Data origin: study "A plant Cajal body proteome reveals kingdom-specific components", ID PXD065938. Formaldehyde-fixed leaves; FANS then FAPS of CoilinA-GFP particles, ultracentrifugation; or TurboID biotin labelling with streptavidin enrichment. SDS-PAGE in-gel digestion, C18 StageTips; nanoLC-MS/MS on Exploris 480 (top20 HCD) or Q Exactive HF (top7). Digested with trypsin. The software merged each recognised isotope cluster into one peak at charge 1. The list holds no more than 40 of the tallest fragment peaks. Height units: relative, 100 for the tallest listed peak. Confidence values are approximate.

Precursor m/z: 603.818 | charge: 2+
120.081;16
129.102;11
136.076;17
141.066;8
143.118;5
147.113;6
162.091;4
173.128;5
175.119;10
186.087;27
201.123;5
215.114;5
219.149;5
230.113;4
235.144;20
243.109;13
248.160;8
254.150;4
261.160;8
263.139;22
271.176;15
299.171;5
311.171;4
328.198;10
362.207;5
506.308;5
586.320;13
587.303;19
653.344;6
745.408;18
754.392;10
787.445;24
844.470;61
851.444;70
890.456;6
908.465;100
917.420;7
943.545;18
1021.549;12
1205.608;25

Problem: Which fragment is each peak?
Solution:
175.119 → y1
506.308 → y4
653.344 → y5
754.392 → y6
851.444 → y7
908.465 → y8
1021.549 → y9
186.087 → b3
299.171 → b4
271.176 → y2-NH3
787.445 → y7-CH4SO
844.470 → y8-CH4SO
890.456 → y8-H2O
261.160 → internal FL
120.081 → imm. F

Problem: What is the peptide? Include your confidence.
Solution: GGALGPTM[Oxidation]AFLR (firm, 99%)

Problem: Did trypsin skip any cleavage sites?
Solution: There are none.

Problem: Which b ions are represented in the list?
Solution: b3 and b4.